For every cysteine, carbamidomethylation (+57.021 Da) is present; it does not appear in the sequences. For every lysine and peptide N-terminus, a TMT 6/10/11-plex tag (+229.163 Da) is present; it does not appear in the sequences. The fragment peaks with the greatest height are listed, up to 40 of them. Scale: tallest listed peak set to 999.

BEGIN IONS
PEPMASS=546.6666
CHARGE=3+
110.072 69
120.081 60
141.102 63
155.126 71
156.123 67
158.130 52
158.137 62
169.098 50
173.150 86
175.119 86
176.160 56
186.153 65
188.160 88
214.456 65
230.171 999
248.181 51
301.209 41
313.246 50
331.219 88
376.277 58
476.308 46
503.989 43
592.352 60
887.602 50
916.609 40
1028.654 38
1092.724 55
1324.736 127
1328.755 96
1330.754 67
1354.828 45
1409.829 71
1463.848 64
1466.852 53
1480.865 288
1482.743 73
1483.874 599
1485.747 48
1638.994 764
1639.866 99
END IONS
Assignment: TIKNMSKE
Confidence: highly likely
PTMs: only the fixed ones | Elemental formula: C63[13C]12H131N14[15N]3O20S | Theoretical neutral mass: 1636.9791 Da | Precursor error: -0.7 ppm | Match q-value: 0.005 | From protein: Centromere protein V (CENPV, Q7Z7K6) | Protein's organism: Homo sapiens
Fragment matches:
whole tag: 230.171
b1: 331.219
y3: 592.352

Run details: Sample: Homo sapiens. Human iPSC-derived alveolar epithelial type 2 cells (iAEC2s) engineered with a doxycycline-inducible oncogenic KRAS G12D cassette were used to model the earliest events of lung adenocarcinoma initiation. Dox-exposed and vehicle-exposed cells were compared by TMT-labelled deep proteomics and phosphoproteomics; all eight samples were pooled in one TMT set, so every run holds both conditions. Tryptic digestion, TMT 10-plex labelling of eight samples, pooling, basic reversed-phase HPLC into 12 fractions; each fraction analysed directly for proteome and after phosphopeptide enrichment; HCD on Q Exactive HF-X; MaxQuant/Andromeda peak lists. Experimental condition: strain: iPSC line with NKX2-1 GFP and SFTPC tdTomato reporters; material: iPSC-derived alveolar epithelial type 2 cells; genotype: doxycycline-inducible KRAS G12D in AAVS1; extract: whole proteome; tmt mix: doxycycline vs vehicle. The proteins were cleaved with trypsin. Analysis was carried out on Q Exactive HF-X. These are deconvoluted peaks, so an ion of higher charge, the precursor included, can appear at its 1+ m/z.